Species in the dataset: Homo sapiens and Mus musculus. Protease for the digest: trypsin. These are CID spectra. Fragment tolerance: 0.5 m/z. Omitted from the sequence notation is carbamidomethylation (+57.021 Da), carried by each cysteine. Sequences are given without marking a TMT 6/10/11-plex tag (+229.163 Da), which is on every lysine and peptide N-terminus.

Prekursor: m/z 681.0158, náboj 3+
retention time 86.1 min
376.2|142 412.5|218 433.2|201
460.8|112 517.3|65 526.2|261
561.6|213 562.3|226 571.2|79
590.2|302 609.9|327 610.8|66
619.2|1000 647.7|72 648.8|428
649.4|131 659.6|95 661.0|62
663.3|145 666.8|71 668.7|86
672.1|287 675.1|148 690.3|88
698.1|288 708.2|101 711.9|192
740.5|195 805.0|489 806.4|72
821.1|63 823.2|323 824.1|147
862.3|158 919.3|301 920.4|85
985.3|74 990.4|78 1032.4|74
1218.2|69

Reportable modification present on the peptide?
Negative.

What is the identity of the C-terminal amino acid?
K, lysine.

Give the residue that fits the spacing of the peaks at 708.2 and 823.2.
Gap 115.0: aspartate (D), residue mass 115.0.

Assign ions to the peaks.
376.2 [y1], 412.5 [b5^2], 433.2 [y2], 460.8 [b6^2], 517.3 [b7-H2O^2], 526.2 [b7^2], 561.6 [b8^2 or y9^2], 571.2 [b3], 590.2 [b9^2], 609.9 [y10^2], 619.2 [y4], 675.1 [p-H2O^3], 690.3 [b4-H2O], 708.2 [b4], 711.9 [b11^2], 740.5 [b12^2], 805.0 [b13^2 or y5], 806.4 [b5-NH3], 823.2 [b5], 824.1 [b5 isotope], 862.3 [y6], 919.3 [y7], 990.4 [y8]

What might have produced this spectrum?
NNLHDPMAGGWGEGK, almost certain

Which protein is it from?
Amyloid beta precursor protein binding family B member 1 (Apbb1, Q9QXJ1, Mus musculus), residues 406 to 420.

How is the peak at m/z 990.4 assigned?
m/z 990.4 corresponds to y8, i.e. the last 8 residues (AGGWGEGK), charge 1+.

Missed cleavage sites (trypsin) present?
No missed cleavages.

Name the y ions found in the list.
y1, y2, y4, y6, y7, y8 and y10.